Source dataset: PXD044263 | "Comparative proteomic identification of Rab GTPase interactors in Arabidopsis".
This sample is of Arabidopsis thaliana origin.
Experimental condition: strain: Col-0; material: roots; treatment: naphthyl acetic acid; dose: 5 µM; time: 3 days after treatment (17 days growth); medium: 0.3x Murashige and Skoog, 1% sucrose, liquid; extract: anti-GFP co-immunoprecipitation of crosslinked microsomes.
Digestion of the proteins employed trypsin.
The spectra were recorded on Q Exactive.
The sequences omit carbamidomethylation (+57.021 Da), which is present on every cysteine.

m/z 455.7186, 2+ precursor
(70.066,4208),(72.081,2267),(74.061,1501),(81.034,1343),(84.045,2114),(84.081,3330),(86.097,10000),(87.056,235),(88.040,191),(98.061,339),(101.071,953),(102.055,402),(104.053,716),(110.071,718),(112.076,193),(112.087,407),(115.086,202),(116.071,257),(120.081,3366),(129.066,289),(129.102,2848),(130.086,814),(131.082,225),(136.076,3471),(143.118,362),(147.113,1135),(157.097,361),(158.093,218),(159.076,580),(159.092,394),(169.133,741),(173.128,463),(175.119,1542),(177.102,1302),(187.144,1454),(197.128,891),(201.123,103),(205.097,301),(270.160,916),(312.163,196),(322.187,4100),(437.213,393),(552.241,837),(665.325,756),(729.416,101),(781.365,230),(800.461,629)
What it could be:
  TKEDDFR [0.98]
PTMs: none
Formula: C38H59N11O15
Theoretical neutral mass: 909.4192 Da
Error: +3.8 ppm
From protein: DUF629 domain-containing protein (AXX17_At2g30730, A0A178W0F2)
Position in protein: 593-599
Measured neutral mass: 909.423 Da
Residues whose order the peaks leave open: T1-E3
Marked peaks: 74.061 a1+; 84.045 immonium E-H2O; 84.081 immonium K-NH3; 88.040 immonium D; 102.055 immonium E; 112.087 immonium R-NH3; 120.081 immonium F; 158.093 y1-NH3+; 175.119 y1+; 322.187 y2+; 437.213 y3+; 552.241 y4+